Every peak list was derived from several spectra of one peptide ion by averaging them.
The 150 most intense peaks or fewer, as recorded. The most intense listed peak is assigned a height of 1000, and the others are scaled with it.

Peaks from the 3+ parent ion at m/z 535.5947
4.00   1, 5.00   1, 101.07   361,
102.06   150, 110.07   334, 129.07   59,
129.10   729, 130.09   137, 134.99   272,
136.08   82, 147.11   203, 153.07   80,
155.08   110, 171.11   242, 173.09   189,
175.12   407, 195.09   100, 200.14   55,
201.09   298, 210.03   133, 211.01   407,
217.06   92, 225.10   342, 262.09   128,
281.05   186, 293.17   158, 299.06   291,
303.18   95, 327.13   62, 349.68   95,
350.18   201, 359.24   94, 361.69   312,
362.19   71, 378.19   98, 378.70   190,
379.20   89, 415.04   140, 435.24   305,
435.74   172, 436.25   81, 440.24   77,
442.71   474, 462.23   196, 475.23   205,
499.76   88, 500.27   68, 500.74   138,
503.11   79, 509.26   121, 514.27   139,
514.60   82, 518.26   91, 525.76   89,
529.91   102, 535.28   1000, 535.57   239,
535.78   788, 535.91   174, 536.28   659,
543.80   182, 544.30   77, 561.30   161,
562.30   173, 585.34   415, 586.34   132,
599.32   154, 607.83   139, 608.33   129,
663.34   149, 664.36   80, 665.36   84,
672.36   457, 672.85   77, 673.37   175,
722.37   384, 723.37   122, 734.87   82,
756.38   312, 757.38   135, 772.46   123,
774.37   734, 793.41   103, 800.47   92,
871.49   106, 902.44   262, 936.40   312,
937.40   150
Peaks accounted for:
175.12: y1 +R
359.24: y3 +AL
585.34: y5 +PE
293.17: y5++
672.36: y6 +S
800.47: y7 +K
871.49: y8 +A
436.25: y8++
543.80: y10++ +SQ
607.83: y11++ +Q
262.09: b2 +M[Oxidation]N
599.32: y11-NH3++
663.34: y12-H2O++
327.13: b3-CH4SO
514.27: prec-CH4SO+++
529.91: prec-NH3+++
101.07: imm Q
102.06: imm E
514.60: prec-CH4SO+++ 13C
544.30: y10++ 13C
586.34: y5 13C
608.33: y11++ 13C
673.37: y6 13C
What it could be: {"M[Oxidation]NEQSQAKSPEALR": "99%"}
Formula: C64H109N21O25S
Cleavages seen: 9 of 13
Organism: Escherichia coli
Order not shown by the fragments: M1-N2, S5-Q6, P10-E11, A12-L13

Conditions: The sample was taken from Escherichia coli. How were the ions fragmented? By HCD.